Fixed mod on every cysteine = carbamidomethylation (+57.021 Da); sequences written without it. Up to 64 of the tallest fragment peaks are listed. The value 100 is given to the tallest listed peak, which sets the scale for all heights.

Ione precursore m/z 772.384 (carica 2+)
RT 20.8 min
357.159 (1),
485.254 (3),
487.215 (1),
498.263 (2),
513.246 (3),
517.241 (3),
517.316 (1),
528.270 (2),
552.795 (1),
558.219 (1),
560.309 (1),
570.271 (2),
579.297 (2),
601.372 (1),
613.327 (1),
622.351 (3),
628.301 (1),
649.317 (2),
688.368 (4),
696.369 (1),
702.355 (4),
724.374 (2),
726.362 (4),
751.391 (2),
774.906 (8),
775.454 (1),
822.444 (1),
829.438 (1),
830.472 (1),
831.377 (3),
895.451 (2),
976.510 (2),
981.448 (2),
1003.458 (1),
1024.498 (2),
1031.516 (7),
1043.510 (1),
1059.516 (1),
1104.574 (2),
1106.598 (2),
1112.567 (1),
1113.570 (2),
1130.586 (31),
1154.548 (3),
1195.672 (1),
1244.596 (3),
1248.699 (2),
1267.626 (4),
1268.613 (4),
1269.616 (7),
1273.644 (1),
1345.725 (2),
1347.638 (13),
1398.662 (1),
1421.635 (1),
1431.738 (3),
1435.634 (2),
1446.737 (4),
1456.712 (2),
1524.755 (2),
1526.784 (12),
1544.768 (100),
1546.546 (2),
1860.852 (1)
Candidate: PVCGVPREPFEEK
Conf.: 0.99
Not ruled out: none found
Mods: only the fixed ones
Formula: C68H106N18O21S
Matched intensity: 23%
Bond coverage: 6 of 12
Taxon: Homo sapiens
Peak annotations:
649.317	y5
1031.516	y8
1130.586	y9
1347.638	y11
357.159	b3
513.246	b5
895.451	b8
1268.613	b11
1112.567	y9-H2O
1113.570	y9-NH3
485.254	a5

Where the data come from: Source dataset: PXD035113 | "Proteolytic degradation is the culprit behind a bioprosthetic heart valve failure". The sample was sourced from Homo sapiens. Digest: trypsin. These spectra were measured on maXis.